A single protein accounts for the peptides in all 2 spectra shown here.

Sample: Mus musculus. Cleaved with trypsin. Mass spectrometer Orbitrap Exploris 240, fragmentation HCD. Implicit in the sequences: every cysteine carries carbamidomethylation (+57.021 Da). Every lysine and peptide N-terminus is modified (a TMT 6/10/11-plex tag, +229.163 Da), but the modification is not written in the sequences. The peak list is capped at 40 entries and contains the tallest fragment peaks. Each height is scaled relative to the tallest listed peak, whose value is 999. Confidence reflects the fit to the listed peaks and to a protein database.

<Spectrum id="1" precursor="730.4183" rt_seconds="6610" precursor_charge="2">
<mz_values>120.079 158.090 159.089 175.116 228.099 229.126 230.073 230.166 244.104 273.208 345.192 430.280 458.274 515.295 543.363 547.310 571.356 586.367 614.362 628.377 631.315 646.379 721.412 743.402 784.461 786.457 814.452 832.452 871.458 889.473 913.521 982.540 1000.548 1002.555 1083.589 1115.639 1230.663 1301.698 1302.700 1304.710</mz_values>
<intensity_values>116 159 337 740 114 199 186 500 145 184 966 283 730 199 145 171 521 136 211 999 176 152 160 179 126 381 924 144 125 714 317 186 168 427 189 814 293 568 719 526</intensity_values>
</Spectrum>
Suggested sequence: DLLGWVSTLAR
Confidence: 0.99
Competing matches: -
Fragment annotation: y1 (175.12), y5 (547.31), y6 (646.38), y7 (832.45), y8 (889.47), y9 (1002.56), y10 (1115.64), b1 (345.19), b2 (458.27), b3 (571.36), b4 (628.38), b5 (814.45), b6 (913.52), b7 (1000.55), y1-NH3 (158.09), y2-NH3 (229.13), y8-H2O (871.46), b7-H2O (982.54), b8-H2O (1083.59), a2 (430.28), a3 (543.36), a5 (786.46), parent-H2O(2+) (721.41), int. GW (244.10), imm(W) (159.09), intact tag (230.17)

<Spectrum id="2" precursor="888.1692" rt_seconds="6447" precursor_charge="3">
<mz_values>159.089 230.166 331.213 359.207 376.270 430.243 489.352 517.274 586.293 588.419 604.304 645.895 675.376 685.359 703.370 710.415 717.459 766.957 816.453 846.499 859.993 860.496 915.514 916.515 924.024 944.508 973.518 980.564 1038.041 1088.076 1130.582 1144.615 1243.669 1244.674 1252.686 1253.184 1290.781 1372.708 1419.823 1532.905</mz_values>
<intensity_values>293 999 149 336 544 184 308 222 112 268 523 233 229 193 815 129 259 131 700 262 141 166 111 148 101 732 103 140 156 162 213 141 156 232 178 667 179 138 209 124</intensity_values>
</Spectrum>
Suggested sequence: EASSVLQWLESKEEVLK
Confidence: 0.99
Competing matches: -
Fragment annotation: y1 (376.27), y2 (489.35), y3 (588.42), y4 (717.46), y5 (846.50), y7 (1290.78), y7(2+) (645.90), y8 (1419.82), y8(2+) (710.42), y9 (1532.91), y9(2+) (766.96), y10(2+) (859.99), y11(2+) (924.02), y12(2+) (980.56), b1 (359.21), b2 (430.24), b3 (517.27), b4 (604.30), b5 (703.37), b6 (816.45), b7 (944.51), b8 (1130.58), b9 (1243.67), b10 (1372.71), b13(2+) (973.52), b14(2+) (1038.04), y11-NH3(2+) (915.51), b4-H2O (586.29), b5-H2O (685.36), a1 (331.21), a5 (675.38), a7 (916.52), imm(W) (159.09), intact tag (230.17), y10(2+) M+1 (860.50), b9 M+1 (1244.67)

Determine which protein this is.
Microtubule-actin cross-linking factor 1, isoforms 1/2/3/4 (Macf1, Q9QXZ0).